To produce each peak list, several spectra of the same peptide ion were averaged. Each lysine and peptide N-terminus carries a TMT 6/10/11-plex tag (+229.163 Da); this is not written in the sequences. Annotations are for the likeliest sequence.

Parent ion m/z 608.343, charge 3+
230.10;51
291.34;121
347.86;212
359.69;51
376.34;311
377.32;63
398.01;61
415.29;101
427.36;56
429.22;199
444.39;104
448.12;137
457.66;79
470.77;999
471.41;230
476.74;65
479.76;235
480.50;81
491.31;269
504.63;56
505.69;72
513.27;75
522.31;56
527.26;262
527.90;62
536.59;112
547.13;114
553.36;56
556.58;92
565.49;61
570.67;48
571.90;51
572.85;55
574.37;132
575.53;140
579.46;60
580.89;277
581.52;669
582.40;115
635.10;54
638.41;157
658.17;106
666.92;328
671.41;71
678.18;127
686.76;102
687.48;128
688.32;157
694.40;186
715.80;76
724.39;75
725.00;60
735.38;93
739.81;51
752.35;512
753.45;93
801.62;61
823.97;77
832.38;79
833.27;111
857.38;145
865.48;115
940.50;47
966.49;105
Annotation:
291.34  b3^2+
347.86  b4^2+
376.34  y1
377.32  y1 isotope
429.22  b5^2+
444.39  b2
470.77  b6-H2O^2+
479.76  b6^2+
491.31  y2
536.59  b7^2+
553.36  a3
565.49  y7^2+
581.52  b3
582.40  b3 isotope
638.41  y3
666.92  b9^2+
694.40  b4
724.39  b10^2+
735.38  y4-NH3
752.35  y4
753.45  y4 isotope
857.38  b5
865.48  y5
966.49  y6
Assignment: TLHLYTLNM[+15.9949]DK, 99%
Modifications: oxidation on M9
Cleavages seen: 9 of 10
Protein's organism: Zea mays

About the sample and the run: The biological source of the sample is Zea mays. The data were collected using CID fragmentation. Fragments were measured at unit resolution, so match them within 0.5 m/z.